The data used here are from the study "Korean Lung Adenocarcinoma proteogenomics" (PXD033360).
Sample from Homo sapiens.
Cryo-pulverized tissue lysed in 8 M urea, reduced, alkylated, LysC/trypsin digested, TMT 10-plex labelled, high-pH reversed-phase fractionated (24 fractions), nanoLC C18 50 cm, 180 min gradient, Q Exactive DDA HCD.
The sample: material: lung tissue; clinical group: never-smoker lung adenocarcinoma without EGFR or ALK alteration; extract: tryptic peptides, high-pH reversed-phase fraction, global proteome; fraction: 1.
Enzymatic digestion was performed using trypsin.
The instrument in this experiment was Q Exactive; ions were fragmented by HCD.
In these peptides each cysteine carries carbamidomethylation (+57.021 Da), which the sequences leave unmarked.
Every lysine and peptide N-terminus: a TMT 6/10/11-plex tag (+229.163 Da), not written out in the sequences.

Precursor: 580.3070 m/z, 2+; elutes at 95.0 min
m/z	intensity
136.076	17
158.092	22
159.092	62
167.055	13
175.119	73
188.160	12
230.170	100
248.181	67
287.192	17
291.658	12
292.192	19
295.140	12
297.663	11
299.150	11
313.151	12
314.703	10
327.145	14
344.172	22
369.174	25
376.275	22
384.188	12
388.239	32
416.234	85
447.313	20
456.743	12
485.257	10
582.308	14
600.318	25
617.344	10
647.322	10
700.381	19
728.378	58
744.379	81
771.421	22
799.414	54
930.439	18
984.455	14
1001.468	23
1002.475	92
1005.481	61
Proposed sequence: GEPSQAWR (very high)
Elemental formula: C48[13C]4H79N14[15N]O15; Precursor mass error: +0.8 ppm; Backbone bonds with an ion: 7 of 7; From protein: Protein HID1 (HID1, Q8IV36); Species: Homo sapiens
Labelled peaks:
158.092	y1-NH3
159.092	immonium W
175.119	y1
230.170	tag ion
287.192	b1
295.140	int. PSQ-H2O
313.151	int. PSQ
344.172	y2-NH3
384.188	int. PSQA
388.239	a2
416.234	b2
582.308	b4-H2O
600.318	b4
647.322	y5
700.381	a5
728.378	b5
744.379	y6
771.421	a6
799.414	b6